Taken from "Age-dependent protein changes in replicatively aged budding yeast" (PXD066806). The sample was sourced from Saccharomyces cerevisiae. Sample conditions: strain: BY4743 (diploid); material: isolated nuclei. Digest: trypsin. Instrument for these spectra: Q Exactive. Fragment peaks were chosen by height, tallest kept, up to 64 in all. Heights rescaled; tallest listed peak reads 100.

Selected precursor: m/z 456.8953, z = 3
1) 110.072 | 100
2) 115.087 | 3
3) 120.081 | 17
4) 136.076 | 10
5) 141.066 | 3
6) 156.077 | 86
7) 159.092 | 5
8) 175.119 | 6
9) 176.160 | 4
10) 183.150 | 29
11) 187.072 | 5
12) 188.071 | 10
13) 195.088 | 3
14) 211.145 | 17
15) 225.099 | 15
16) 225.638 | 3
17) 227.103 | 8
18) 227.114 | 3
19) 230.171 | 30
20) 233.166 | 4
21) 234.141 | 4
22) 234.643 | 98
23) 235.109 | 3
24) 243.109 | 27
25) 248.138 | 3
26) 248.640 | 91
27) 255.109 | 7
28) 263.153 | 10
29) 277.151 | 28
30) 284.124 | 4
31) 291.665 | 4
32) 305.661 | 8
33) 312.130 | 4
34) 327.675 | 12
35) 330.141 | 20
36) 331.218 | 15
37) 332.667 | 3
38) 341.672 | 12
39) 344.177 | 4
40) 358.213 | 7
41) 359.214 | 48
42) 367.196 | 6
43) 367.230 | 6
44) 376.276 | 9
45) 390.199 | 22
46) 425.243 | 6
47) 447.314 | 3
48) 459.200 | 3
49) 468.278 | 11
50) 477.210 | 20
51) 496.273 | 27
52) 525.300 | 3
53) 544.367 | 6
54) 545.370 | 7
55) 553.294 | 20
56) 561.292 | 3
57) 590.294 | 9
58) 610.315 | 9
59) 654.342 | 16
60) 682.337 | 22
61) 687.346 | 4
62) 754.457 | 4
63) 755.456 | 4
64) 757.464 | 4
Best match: (+229.16)-EHGEPLFSSH
Estimated confidence: almost certain
Not ruled out: nothing close
Chemical formula: C58[13C]4H90N15[15N]O19 | Calculated monoisotopic mass: 1367.6673 Da | Cleavages seen: 9 of 9 | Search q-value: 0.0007 | Taxon: Saccharomyces cerevisiae | Neutral mass: 1367.664 Da | Cleavage: one end was not made by the enzyme | Order taken from the database: none
Explained peaks: 110.072 imm H, 120.081 imm F, 156.077 y1, 183.150 internal PL-CO, 187.072 internal GE, 195.088 internal HG, 211.145 internal PL, 225.099 y2-H2O, 227.103 internal EP, 230.171 intact tag, 235.109 internal FS, 243.109 y2, 248.640 b2(2+), 277.151 b3(2+), 284.124 internal GEP, 312.130 y3-H2O, 330.141 y3, 331.218 a1, 332.667 b4-H2O(2+), 341.672 b4(2+), 344.177 y6(2+), 358.213 internal PLF, 359.214 b1, 390.199 b5(2+), 459.200 y4-H2O, 468.278 a2, 477.210 y4, 496.273 b2, 525.300 a3, 553.294 b3, 590.294 y5, 654.342 a4, 682.337 b4, 687.346 y6